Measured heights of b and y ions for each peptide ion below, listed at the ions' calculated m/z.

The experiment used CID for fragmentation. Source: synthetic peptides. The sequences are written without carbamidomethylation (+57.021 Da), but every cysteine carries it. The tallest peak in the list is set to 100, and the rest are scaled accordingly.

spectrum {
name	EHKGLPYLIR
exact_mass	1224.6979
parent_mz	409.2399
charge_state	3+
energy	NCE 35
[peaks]
{144.605, 1} (y2^2+)
{175.119, 3} (y1)
{198.106, 1} (b3^2+)
{201.147, 4} (y3^2+)
{267.109, 1} (b2)
{282.679, 1} (y4^2+)
{283.158, 1} (b5^2+)
{288.203, 18} (y2)
{331.205, 100} (y5^2+)
{331.685, 100} (b6^2+)
{387.747, 18} (y6^2+)
{395.204, 4} (b3)
{401.287, 37} (y3)
{416.258, 1} (y7^2+)
{452.225, 1} (b4)
{469.758, 3} (b8^2+)
{480.305, 11} (y8^2+)
{526.300, 1} (b9^2+)
{564.350, 19} (y4)
{565.309, 12} (b5)
{661.403, 13} (y5)
{662.362, 5} (b6)
{774.487, 1} (y6)
{825.425, 1} (b7)
{831.509, 1} (y7)
{938.509, 1} (b8)
{959.604, 1} (y8)
}

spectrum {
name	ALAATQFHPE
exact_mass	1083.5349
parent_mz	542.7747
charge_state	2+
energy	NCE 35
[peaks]
{185.128, 27} (b2)
{245.113, 50} (y2)
{256.166, 31} (b3)
{327.203, 22} (b4)
{329.153, 1} (y5^2+)
{379.677, 3} (y6^2+)
{382.172, 23} (y3)
{415.196, 2} (y7^2+)
{420.722, 2} (b8^2+)
{428.250, 17} (b5)
{450.714, 26} (y8^2+)
{469.248, 15} (b9^2+)
{507.256, 11} (y9^2+)
{529.241, 70} (y4)
{556.309, 28} (b6)
{657.299, 31} (y5)
{703.377, 15} (b7)
{758.347, 78} (y6)
{829.384, 50} (y7)
{840.436, 69} (b8)
{900.421, 100} (y8)
{937.489, 3} (b9)
{1013.505, 1} (y9)
}

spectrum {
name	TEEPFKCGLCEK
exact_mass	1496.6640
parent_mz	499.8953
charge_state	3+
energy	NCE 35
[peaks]
{147.113, 1} (y1)
{231.098, 24} (b2)
{275.139, 1} (y4^2+)
{276.155, 1} (y2)
{303.649, 1} (y5^2+)
{360.140, 10} (b3)
{366.682, 1} (b6^2+)
{383.665, 4} (y6^2+)
{436.186, 3} (y3)
{446.697, 1} (b7^2+)
{447.712, 2} (y7^2+)
{457.193, 1} (b4)
{475.208, 2} (b8^2+)
{521.246, 2} (y8^2+)
{531.750, 1} (b9^2+)
{549.270, 1} (y4)
{569.773, 75} (y9^2+)
{604.261, 1} (b5)
{606.292, 5} (y5)
{611.765, 1} (b10^2+)
{634.294, 100} (y10^2+)
{676.286, 1} (b11^2+)
{698.815, 10} (y11^2+)
{732.356, 1} (b6)
{766.322, 2} (y6)
{894.417, 1} (y7)
{949.408, 1} (b8)
{1041.486, 1} (y8)
}

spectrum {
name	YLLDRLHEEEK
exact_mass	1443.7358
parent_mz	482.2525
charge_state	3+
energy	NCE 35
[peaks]
{147.113, 1} (y1)
{203.103, 1} (y3^2+)
{267.624, 1} (y4^2+)
{276.155, 3} (y2)
{277.155, 6} (b2)
{331.187, 1} (b5^2+)
{336.153, 1} (y5^2+)
{390.239, 1} (b3)
{392.695, 1} (y6^2+)
{405.198, 1} (y3)
{456.259, 2} (b7^2+)
{470.746, 4} (y7^2+)
{505.266, 1} (b4)
{520.780, 1} (b8^2+)
{528.259, 7} (y8^2+)
{534.241, 1} (y4)
{584.801, 100} (y9^2+)
{585.301, 100} (b9^2+)
{641.344, 18} (y10^2+)
{649.822, 6} (b10^2+)
{661.367, 1} (b5)
{671.299, 1} (y5)
{774.451, 1} (b6)
{784.384, 1} (y6)
{911.510, 1} (b7)
{1040.552, 1} (b8)
{1169.595, 1} (b9)
}

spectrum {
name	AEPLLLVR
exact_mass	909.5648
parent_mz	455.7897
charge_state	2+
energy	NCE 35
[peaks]
{175.119, 1} (y1)
{201.087, 13} (b2)
{274.187, 3} (y2)
{298.140, 1} (b3)
{307.223, 1} (y5^2+)
{355.750, 100} (y6^2+)
{387.271, 3} (y3)
{411.224, 1} (b4)
{420.271, 1} (y7^2+)
{500.355, 2} (y4)
{524.308, 2} (b5)
{613.440, 1} (y5)
{637.392, 2} (b6)
{710.492, 32} (y6)
{736.460, 1} (b7)
}

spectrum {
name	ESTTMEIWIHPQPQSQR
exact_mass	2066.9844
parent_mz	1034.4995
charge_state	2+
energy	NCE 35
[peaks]
{318.130, 1} (b3)
{390.210, 1} (y3)
{419.177, 1} (b4)
{489.249, 1} (y8^2+)
{518.268, 1} (y4)
{545.791, 1} (y9^2+)
{550.218, 2} (b5)
{615.321, 18} (y5)
{638.831, 1} (y10^2+)
{663.313, 2} (b11^2+)
{679.260, 2} (b6)
{695.373, 5} (y11^2+)
{727.343, 2} (b12^2+)
{743.379, 5} (y6)
{759.894, 2} (y12^2+)
{792.344, 3} (b7)
{825.414, 3} (y13^2+)
{840.432, 100} (y7)
{883.414, 2} (b15^2+)
{926.462, 5} (y15^2+)
{947.444, 1} (b16^2+)
{969.978, 4} (y16^2+)
{977.491, 79} (y8)
{978.424, 44} (b8)
{1090.575, 21} (y9)
{1091.508, 21} (b9)
{1228.567, 37} (b10)
{1276.655, 27} (y10)
{1325.620, 1} (b11)
{1389.739, 8} (y11)
{1453.678, 9} (b12)
{1518.781, 2} (y12)
{1550.731, 1} (b13)
{1649.822, 1} (y13)
{1678.789, 1} (b14)
{1750.869, 1} (y14)
{1765.821, 1} (b15)
{1893.880, 2} (b16)
}

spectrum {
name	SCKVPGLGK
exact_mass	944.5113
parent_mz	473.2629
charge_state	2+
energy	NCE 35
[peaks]
{147.113, 3} (y1)
{204.134, 18} (y2)
{236.150, 1} (y5^2+)
{238.120, 1} (b4^2+)
{248.070, 48} (b2)
{315.157, 1} (b6^2+)
{317.218, 9} (y3)
{349.732, 13} (y7^2+)
{371.699, 2} (b7^2+)
{374.240, 14} (y4)
{376.165, 24} (b3)
{400.210, 2} (b8^2+)
{429.747, 34} (y8^2+)
{471.293, 1} (y5)
{475.233, 1} (b4)
{570.361, 86} (y6)
{572.286, 5} (b5)
{629.308, 2} (b6)
{698.456, 100} (y7)
{742.392, 16} (b7)
{799.413, 9} (b8)
{858.487, 1} (y8)
}

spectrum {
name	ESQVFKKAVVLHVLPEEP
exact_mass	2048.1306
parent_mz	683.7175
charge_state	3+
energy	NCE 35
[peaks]
{217.082, 1} (b2)
{245.113, 1} (y2)
{345.140, 1} (b3)
{360.190, 1} (b6^2+)
{374.156, 14} (y3)
{410.714, 1} (y7^2+)
{424.237, 1} (b7^2+)
{444.209, 1} (b4)
{467.256, 1} (y8^2+)
{471.209, 13} (y4)
{509.290, 1} (b9^2+)
{558.824, 3} (b10^2+)
{566.324, 2} (y10^2+)
{584.293, 2} (y5)
{591.277, 1} (b5)
{615.366, 3} (b11^2+)
{719.372, 1} (b6)
{733.430, 3} (b13^2+)
{789.972, 30} (b14^2+)
{820.420, 1} (y7)
{838.498, 72} (b15^2+)
{847.467, 3} (b7)
{853.006, 2} (y15^2+)
{903.020, 18} (b16^2+)
{918.504, 1} (b8)
{933.504, 2} (y8)
{960.551, 3} (y17^2+)
{967.541, 100} (b17^2+)
{1017.573, 4} (b9)
{1032.572, 1} (y9)
{1116.641, 1} (b10)
{1131.641, 1} (y10)
{1202.678, 1} (y11)
{1229.725, 4} (b11)
{1330.773, 1} (y12)
{1578.937, 1} (b14)
}

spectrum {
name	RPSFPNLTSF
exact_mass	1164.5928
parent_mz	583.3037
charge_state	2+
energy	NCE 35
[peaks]
{166.086, 5} (y1)
{253.118, 41} (y2)
{254.161, 11} (b2)
{293.161, 1} (b5^2+)
{341.193, 4} (b3)
{350.182, 7} (b6^2+)
{354.166, 16} (y3)
{406.724, 11} (b7^2+)
{457.248, 36} (b8^2+)
{467.250, 5} (y4)
{488.262, 25} (b4)
{500.764, 100} (b9^2+)
{678.346, 23} (y6)
{699.357, 9} (b6)
{812.441, 44} (b7)
{825.414, 2} (y7)
{912.446, 5} (y8)
{913.489, 72} (b8)
{1000.521, 27} (b9)
}

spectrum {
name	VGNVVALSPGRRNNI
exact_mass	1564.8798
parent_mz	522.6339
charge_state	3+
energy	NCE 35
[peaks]
{157.097, 1} (b2)
{246.145, 1} (y2)
{271.140, 9} (b3)
{365.209, 1} (y6^2+)
{370.208, 17} (b4)
{413.736, 6} (y7^2+)
{457.252, 10} (y8^2+)
{469.277, 8} (b5)
{513.794, 10} (y9^2+)
{516.289, 1} (y4)
{540.314, 2} (b6)
{549.312, 44} (y10^2+)
{598.847, 100} (y11^2+)
{603.857, 1} (b12^2+)
{648.381, 13} (y12^2+)
{653.398, 2} (b7)
{660.878, 1} (b13^2+)
{672.390, 1} (y5)
{705.402, 20} (y13^2+)
{729.411, 1} (y6)
{733.913, 32} (y14^2+)
{740.430, 2} (b8)
{826.464, 1} (y7)
{837.483, 1} (b9)
{894.504, 1} (b10)
{913.496, 1} (y8)
}

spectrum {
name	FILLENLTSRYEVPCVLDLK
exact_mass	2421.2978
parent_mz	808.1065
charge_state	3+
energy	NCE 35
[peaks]
{244.658, 1} (y4^2+)
{260.197, 5} (y2)
{261.160, 8} (b2)
{294.192, 2} (y5^2+)
{374.207, 8} (y6^2+)
{374.244, 8} (b3)
{375.224, 6} (y3)
{422.733, 20} (y7^2+)
{472.268, 7} (y8^2+)
{487.328, 4} (b4)
{488.308, 5} (y4)
{536.789, 5} (y9^2+)
{587.376, 6} (y5)
{594.343, 19} (b10^2+)
{616.370, 5} (b5)
{618.321, 3} (y10^2+)
{675.874, 13} (b11^2+)
{696.371, 10} (y11^2+)
{730.413, 8} (b6)
{739.887, 11} (y12^2+)
{740.396, 76} (b12^2+)
{747.407, 9} (y6)
{789.930, 55} (b13^2+)
{790.411, 100} (y13^2+)
{838.456, 4} (b14^2+)
{843.497, 3} (b7)
{844.460, 88} (y7)
{846.953, 12} (y14^2+)
{903.975, 9} (y15^2+)
{943.528, 32} (y8)
{944.545, 17} (b8)
{968.006, 5} (b16^2+)
{1025.038, 22} (y17^2+)
{1031.577, 8} (b9)
{1072.571, 18} (y9)
{1082.061, 88} (b18^2+)
{1138.122, 5} (y19^2+)
{1138.603, 8} (b19^2+)
{1187.678, 6} (b10)
{1235.634, 7} (y10)
{1350.742, 2} (b11)
{1391.735, 1} (y11)
{1479.784, 4} (b12)
{1578.853, 10} (b13)
{1579.815, 10} (y13)
{1692.899, 1} (y14)
}

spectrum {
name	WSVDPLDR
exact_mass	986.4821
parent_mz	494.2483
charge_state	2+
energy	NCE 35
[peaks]
{175.119, 9} (y1)
{250.645, 4} (y4^2+)
{274.119, 39} (b2)
{290.146, 10} (y2)
{308.158, 2} (y5^2+)
{357.693, 3} (y6^2+)
{373.187, 4} (b3)
{401.209, 1} (y7^2+)
{403.230, 2} (y3)
{488.214, 15} (b4)
{500.283, 81} (y4)
{585.267, 1} (b5)
{615.310, 66} (y5)
{698.351, 1} (b6)
{714.378, 100} (y6)
{801.410, 22} (y7)
{813.378, 4} (b7)
}

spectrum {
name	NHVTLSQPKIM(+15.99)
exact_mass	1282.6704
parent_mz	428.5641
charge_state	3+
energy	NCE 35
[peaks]
{166.053, 2} (y1)
{176.092, 1} (b3^2+)
{204.120, 1} (y3^2+)
{252.646, 14} (y4^2+)
{279.137, 1} (y2)
{283.158, 1} (b5^2+)
{316.675, 5} (y5^2+)
{326.674, 12} (b6^2+)
{351.178, 8} (b3)
{360.191, 8} (y6^2+)
{390.704, 42} (b7^2+)
{407.232, 9} (y3)
{416.733, 26} (y7^2+)
{439.230, 1} (b8^2+)
{452.225, 2} (b4)
{467.257, 1} (y8^2+)
{503.277, 1} (b9^2+)
{504.285, 100} (y4)
{516.792, 1} (y9^2+)
{559.819, 6} (b10^2+)
{565.309, 15} (b5)
{585.321, 1} (y10^2+)
{632.344, 5} (y5)
{652.341, 6} (b6)
{719.376, 1} (y6)
{780.400, 4} (b7)
}

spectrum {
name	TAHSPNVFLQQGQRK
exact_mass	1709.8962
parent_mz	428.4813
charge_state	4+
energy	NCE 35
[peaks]
{144.429, 1} (y3^3+)
{147.113, 1} (y1)
{152.111, 1} (y2^2+)
{155.579, 1} (b3^2+)
{173.092, 1} (b2)
{199.095, 1} (b4^2+)
{206.122, 1} (y5^3+)
{216.140, 1} (y3^2+)
{244.651, 1} (y4^2+)
{248.809, 2} (y6^3+)
{286.503, 1} (y7^3+)
{303.214, 1} (y2)
{304.643, 6} (b6^2+)
{308.680, 2} (y5^2+)
{310.151, 1} (b3)
{335.526, 21} (y8^3+)
{354.177, 16} (b7^2+)
{368.549, 6} (y9^3+)
{372.709, 13} (y6^2+)
{397.183, 3} (b4)
{406.563, 2} (y10^3+)
{429.251, 1} (y7^2+)
{438.914, 1} (y11^3+)
{484.253, 1} (b9^2+)
{488.294, 5} (y4)
{494.236, 3} (b5)
{502.785, 100} (y8^2+)
{513.611, 6} (y13^3+)
{522.271, 1} (b14^3+)
{537.290, 4} (y14^3+)
{548.283, 1} (b10^2+)
{552.320, 33} (y9^2+)
{608.279, 14} (b6)
{609.341, 6} (y10^2+)
{612.312, 1} (b11^2+)
{616.353, 10} (y5)
{657.867, 1} (y11^2+)
{701.383, 1} (y12^2+)
{707.347, 7} (b7)
{744.411, 1} (y6)
{854.416, 1} (b8)
{857.495, 1} (y7)
{967.500, 1} (b9)
{1095.558, 1} (b10)
}